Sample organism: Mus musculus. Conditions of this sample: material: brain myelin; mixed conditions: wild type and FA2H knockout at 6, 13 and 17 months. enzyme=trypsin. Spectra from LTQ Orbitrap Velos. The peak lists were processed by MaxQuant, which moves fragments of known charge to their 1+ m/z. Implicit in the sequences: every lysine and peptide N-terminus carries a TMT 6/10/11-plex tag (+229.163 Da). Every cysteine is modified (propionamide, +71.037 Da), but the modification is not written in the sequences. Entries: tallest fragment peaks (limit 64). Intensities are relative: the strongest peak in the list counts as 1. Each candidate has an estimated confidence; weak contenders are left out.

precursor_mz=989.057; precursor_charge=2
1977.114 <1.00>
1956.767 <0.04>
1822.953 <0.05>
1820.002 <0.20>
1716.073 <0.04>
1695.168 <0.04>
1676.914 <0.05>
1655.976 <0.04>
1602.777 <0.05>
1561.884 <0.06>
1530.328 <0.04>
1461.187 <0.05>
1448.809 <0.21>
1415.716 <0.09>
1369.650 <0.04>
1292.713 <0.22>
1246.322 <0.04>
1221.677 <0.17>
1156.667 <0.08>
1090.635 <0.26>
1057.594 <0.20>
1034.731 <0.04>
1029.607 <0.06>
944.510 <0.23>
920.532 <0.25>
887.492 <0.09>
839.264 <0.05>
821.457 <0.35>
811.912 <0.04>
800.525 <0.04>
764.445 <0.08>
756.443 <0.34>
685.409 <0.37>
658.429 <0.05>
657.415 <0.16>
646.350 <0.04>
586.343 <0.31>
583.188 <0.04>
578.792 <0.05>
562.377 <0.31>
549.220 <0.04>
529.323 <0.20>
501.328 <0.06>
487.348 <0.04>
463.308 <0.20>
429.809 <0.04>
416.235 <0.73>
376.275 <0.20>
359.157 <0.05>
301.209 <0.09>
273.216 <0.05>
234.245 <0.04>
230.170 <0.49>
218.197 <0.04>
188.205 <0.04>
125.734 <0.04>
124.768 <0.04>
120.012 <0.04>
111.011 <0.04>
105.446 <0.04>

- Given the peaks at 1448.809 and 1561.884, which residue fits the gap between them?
  Gap of 113.075 observed, consistent with residue mass 113.084 for leucine or isoleucine (L/I).

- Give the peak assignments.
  {"y1": 376.28, "y2": 463.31, "y3": 562.38, "y5": 764.45, "y6": 821.46, "y7": 920.53, "y9": 1090.64, "y10": 1221.68, "y11": 1292.71, "y13": 1448.81, "y14": 1561.88, "y15": 1676.91, "b1": 301.21, "b2": 416.24, "b3": 529.32, "b4": 586.34, "b5": 685.41, "b6": 756.44, "b7": 887.49, "b8": 944.51, "b9": 1057.59, "b10": 1156.67, "a1": 273.22, "a3": 501.33, "a5": 657.42, "parent": 1977.11, "internal VGSD": 359.16, "intact tag": 230.17}

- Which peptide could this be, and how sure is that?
  1) ADIGVAMGIVGSDVSK, confident, 99%

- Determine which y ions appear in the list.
  y1, y2, y3, y5, y6, y7, y9, y10, y11, y13, y14 and y15.

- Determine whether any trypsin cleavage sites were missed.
  None were missed.

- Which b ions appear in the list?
  b1, b2, b3, b4, b5, b6, b7, b8, b9 and b10.

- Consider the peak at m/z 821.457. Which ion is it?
  The ion observed at m/z 821.457 is y6. It represents the last 6 residues (GSDVSK), charge 1+.